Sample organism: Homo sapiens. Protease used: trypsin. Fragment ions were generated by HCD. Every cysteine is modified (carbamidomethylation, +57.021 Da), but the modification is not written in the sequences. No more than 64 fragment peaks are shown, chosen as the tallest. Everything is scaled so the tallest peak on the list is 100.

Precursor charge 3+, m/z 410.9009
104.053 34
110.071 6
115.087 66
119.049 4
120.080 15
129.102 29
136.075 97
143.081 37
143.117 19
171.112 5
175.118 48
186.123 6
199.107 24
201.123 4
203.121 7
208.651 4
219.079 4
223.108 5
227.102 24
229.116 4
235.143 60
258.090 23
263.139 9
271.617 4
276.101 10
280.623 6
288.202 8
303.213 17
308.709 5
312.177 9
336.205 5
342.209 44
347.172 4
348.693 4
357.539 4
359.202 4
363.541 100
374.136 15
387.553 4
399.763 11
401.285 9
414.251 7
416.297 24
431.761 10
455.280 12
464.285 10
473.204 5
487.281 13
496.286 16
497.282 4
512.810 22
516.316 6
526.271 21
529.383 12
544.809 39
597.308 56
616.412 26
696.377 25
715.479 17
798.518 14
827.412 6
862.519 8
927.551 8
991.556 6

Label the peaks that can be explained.
175.118 y1 +R, 303.213 y2 +K, 416.297 y3 +L, 208.651 y3++, 529.383 y4 +L, 616.412 y5 +S, 308.709 y5++, 715.479 y6 +V, 862.519 y7 +M[Oxidation], 431.761 y7++, 991.556 y8 +E, 496.286 y8++, 544.809 y9++ +P, 363.541 y9+++, 143.081 b2 +AA, 798.518 y7-CH4SO, 399.763 y7-CH4SO++, 464.285 y8-CH4SO++, 487.281 y8-H2O++, 512.810 y9-CH4SO++, 115.087 a2, 374.136 int PEM[Oxidation], 473.204 int PEM[Oxidation]V, 104.053 immonium M

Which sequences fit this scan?
AAPEM[Oxidation]VSLLKR
Assignment confidence: 0.99